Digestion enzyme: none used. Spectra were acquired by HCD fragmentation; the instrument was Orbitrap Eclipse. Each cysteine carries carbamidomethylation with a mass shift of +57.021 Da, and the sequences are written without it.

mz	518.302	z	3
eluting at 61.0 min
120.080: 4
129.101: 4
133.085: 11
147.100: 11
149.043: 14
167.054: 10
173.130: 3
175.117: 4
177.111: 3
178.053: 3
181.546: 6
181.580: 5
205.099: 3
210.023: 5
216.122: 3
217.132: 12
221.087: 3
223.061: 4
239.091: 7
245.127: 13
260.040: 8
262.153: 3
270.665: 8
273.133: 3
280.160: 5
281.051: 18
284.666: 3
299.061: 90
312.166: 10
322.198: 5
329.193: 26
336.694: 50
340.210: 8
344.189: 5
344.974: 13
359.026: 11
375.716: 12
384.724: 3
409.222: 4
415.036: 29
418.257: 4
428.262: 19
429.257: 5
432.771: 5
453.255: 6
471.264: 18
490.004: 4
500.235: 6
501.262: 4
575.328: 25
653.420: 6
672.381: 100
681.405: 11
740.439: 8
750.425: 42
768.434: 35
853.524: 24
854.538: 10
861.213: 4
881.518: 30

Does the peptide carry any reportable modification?
Modifications to report: none.

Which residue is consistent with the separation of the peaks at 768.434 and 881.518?
Delta = 113.084; match: leucine or isoleucine (L/I) (residue mass 113.084).

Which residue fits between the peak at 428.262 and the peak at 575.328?
With a residue mass of 147.068, phenylalanine (F) matches the gap of 147.066.

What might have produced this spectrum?
RLNSPLSLPFVPGR (confident, 99%)

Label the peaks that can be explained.
- Imm-F, 120.08
- y1, 175.12
- int(PF-CO), 217.13
- int(PF), 245.13
- b5 2+, 284.67
- y3-NH3, 312.17
- y3, 329.19
- y6 2+, 336.69
- b7-H2O 2+, 375.72
- b7 2+, 384.72
- y4, 428.26
- b4-H2O, 453.26
- b4, 471.26
- y5, 575.33
- y6, 672.38
- b6, 681.41
- a7, 740.44
- b7-H2O, 750.43
- b7, 768.43
- a8, 853.52
- b8, 881.52

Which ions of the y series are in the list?
y1, y3, y4, y5 and y6.

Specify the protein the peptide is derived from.
Opiorphin prepropeptide (OPRPN, Q99935), residues 56 to 69.